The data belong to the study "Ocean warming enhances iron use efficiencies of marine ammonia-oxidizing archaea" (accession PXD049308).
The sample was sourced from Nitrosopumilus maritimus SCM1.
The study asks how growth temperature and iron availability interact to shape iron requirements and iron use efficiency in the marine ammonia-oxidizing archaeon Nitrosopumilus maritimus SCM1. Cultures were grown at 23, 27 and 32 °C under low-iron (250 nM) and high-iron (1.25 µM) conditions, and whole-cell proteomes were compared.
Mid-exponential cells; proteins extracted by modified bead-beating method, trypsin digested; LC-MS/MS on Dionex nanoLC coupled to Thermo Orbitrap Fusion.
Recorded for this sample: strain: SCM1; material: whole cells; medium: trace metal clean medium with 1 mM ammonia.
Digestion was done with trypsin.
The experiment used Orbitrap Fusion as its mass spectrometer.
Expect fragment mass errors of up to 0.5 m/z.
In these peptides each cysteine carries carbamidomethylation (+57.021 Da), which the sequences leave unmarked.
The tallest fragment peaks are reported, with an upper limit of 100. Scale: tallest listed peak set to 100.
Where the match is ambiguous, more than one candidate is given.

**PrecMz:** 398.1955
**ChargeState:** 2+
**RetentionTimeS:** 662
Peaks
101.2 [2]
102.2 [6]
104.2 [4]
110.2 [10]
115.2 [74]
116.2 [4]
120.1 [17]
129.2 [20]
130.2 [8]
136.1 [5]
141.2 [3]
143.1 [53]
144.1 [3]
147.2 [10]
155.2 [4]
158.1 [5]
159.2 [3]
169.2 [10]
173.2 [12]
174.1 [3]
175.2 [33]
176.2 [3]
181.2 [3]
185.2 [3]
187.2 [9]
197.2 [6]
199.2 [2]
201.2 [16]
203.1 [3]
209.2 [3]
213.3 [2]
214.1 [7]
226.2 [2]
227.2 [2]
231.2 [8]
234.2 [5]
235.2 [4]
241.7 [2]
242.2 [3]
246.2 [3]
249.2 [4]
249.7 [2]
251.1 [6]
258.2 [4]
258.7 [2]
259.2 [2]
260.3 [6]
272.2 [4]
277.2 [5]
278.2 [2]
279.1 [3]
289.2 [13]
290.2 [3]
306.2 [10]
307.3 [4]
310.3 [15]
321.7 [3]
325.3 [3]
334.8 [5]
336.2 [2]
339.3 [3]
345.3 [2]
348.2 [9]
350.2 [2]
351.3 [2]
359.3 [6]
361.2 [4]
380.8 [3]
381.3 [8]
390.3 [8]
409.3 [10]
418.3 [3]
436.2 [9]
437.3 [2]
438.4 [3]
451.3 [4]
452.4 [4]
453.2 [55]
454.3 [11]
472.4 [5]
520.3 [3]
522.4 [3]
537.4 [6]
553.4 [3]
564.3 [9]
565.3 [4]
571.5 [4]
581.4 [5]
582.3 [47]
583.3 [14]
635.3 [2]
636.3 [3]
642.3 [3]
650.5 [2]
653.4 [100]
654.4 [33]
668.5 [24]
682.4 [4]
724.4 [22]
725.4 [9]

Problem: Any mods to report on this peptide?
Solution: The answer is no.

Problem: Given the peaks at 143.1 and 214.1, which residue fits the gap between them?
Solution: The residue mass of alanine (A) is 71.0, which matches the gap of 71.0.

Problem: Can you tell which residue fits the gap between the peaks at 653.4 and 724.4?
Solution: The gap equals 71.0 and corresponds to alanine (A), which has a residue mass of 71.0.

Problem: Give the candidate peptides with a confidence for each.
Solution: AAAEFMR [very high]

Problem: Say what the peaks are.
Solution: [(104.2, "immonium M"), (115.2, "a2"), (120.1, "immonium F"), (143.1, "b2"), (158.1, "y1-NH3"), (175.2, "y1"), (214.1, "b3"), (289.2, "y2-NH3"), (306.2, "y2"), (436.2, "y3-NH3"), (437.3, "y3-NH3 isotope"), (453.2, "y3"), (454.3, "y3 isotope"), (564.3, "y4-H2O"), (582.3, "y4"), (583.3, "y4 isotope"), (635.3, "y5-H2O"), (636.3, "y5-NH3"), (653.4, "y5"), (654.4, "y5 isotope"), (724.4, "y6"), (725.4, "y6 isotope")]

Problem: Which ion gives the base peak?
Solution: That's y5 at m/z 653.4, in other words the last 5 residues (AEFMR), charge 1+.

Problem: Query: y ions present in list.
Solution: y1, y2, y3, y4, y5 and y6.

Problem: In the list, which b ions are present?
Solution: b2 and b3.

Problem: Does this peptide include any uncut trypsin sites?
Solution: None.